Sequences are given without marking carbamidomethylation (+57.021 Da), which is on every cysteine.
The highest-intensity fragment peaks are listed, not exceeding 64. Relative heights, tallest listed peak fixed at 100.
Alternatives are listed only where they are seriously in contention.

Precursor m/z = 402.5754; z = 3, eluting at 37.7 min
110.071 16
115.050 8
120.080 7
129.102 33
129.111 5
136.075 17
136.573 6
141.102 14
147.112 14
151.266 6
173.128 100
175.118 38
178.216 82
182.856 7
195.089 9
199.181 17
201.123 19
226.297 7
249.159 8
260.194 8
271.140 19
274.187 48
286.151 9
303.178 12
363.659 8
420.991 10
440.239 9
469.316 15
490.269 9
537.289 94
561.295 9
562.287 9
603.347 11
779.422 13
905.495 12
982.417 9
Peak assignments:
ion	m/z
Imm-H	110.071
a2	173.128
y1	175.118
b2	201.123
y2-NH3	286.151
y2	303.178
y3	440.239
internal LLK[GG]	469.316
y4	537.289
y5	779.422
Peptide matches:
1. SLLLK[GG]PHQR [99%]
Molecular formula: C53H92N18O14
Monoisotopic mass: 1204.7040 Da
Matched intensity: 45%
Bonds covered: 6 of 8
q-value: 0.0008
From protein: Serine/threonine-protein kinase PLK1 (PLK1, P53350)
Residues: 87-95
Protein's organism: Homo sapiens
Order not fixed by the main ion series: S1-L2

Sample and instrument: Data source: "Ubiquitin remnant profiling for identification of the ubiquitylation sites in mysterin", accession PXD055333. Species sampled: Homo sapiens. Sample details: strain: HEK293T; material: cells; genotype: mysterin ATPase mutant (K2426A/K2775A) overexpression; extract: K-ε-GG ubiquitin remnant peptide enrichment. Proteins were digested with trypsin. These are HCD spectra acquired on Orbitrap Fusion Lumos.